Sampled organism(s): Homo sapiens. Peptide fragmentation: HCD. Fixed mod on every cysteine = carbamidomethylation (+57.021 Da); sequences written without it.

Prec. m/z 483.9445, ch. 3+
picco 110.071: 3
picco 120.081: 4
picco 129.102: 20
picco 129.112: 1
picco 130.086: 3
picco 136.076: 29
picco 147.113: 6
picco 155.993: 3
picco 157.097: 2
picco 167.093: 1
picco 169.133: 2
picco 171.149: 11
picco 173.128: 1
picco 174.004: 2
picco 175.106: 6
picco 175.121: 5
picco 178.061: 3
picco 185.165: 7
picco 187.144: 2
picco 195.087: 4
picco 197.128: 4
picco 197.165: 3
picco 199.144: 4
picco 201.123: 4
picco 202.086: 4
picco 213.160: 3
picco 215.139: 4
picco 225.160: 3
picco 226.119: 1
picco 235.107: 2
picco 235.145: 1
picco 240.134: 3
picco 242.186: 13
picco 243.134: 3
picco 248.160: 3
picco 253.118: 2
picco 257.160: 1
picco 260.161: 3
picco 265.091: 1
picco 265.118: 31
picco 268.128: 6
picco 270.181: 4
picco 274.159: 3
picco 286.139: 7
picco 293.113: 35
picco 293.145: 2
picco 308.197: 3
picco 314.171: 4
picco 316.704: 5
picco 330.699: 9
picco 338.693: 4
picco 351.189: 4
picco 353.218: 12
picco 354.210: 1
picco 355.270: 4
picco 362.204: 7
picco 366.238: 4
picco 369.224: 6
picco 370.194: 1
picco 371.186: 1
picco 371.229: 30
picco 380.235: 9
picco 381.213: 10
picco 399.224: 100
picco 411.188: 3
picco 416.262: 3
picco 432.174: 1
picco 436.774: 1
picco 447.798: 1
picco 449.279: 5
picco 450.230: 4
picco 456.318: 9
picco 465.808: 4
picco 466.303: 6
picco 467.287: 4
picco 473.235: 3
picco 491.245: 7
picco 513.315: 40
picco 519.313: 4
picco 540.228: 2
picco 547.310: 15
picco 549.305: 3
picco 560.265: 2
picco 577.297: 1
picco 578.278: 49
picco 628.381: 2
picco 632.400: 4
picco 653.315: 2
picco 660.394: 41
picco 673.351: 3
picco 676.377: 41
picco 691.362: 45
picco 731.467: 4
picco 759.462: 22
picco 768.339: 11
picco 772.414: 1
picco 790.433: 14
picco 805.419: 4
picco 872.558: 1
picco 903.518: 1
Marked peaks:
* 147.113 = y1 +K
* 248.160 = y2 +T
* 362.204 = y3 +N
* 491.245 = y4 +Q(deam)
* 578.278 = y5 +S
* 691.362 = y6 +L
* 790.433 = y7 +V
* 903.518 = y8 +L
* 195.087 = b2 +GH
* 351.189 = b3 +R
* 547.310 = b5 +PV
* 274.159 = b5^2+
* 660.394 = b6 +L
* 330.699 = b6^2+
* 759.462 = b7 +V
* 380.235 = b7^2+
* 436.774 = b8^2+ +L
* 129.102 = y1-H2O
* 130.086 = y1-NH3
* 473.235 = y4-H2O
* 560.265 = y5-H2O
* 673.351 = y6-H2O
* 772.414 = y7-H2O
* 371.229 = b7-H2O^2+
* 167.093 = a2
* 519.313 = a5
* 632.400 = a6
* 731.467 = a7
* 432.174 = SQ(deam)NT internal
* 110.071 = imm H
Peptide call: GHRPVLVLSQ(deam)NTK (high, 98%)
Precursor error: +1.2 ppm
Matched intensity: 38%
Protein's organism: Homo sapiens
Residues the ladder does not order: G1-H2, P4-V5
Another precursor seems to contribute: YEYPIQR (2+), giving y1 175.121, b2 293.113, y3 416.262, y4 513.315, y5 676.377, y6 805.419